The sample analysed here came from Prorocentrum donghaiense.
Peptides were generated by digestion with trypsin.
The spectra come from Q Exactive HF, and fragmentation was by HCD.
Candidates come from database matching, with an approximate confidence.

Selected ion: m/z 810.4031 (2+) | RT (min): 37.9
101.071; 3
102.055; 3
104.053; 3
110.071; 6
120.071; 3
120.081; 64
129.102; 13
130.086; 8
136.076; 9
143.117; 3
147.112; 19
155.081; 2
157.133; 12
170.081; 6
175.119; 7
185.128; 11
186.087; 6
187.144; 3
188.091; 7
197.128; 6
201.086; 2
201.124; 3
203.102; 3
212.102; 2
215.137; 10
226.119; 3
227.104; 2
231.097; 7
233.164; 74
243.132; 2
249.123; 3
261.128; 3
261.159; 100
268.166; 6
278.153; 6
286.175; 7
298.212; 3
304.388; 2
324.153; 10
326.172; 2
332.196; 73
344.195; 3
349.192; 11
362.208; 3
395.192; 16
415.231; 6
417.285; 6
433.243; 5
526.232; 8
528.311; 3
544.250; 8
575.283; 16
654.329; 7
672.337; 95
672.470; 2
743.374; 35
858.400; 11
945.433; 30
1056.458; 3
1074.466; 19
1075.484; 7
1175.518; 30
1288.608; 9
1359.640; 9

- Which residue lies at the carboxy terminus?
  Lysine [K].

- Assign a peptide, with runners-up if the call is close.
  FLALTESDAPPEAMK 99%

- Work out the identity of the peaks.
  y(1) = 147.112; y(2) = 278.153; y(3) = 349.192; y(5) = 575.283; y(6) = 672.337; y(7) = 743.374; y(8) = 858.400; y(9) = 945.433; y(10) = 1074.466; y(11) = 1175.518; y(12) = 1288.608; y(13) = 1359.640; b(2) = 261.159; b(3) = 332.196; y(1)-H2O = 129.102; y(1)-NH3 = 130.086; y(2)-NH3 = 261.128; y(6)-H2O = 654.329; y(10)-H2O = 1056.458; b(5)-H2O = 528.311; a(2) = 233.164; int. LA-CO = 157.133; int. LA = 185.128; int. LT-CO = 187.144; int. LT-H2O = 197.128; int. EA = 201.086; int. TE-CO = 203.102; int. LT = 215.137; int. PE = 227.104; int. TE = 231.097; int. ALT-H2O = 268.166; int. ALT = 286.175; int. LAL = 298.212; int. PPE = 324.153; int. APPE = 395.192; int. PPEAM = 526.232; immonium E = 102.055; immonium M = 104.053; immonium F = 120.081

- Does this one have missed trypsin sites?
  The peptide contains none.

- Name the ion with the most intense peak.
  The identity of the m/z 261.159 peak is b(2): the first 2 residues (FL), charge 1+.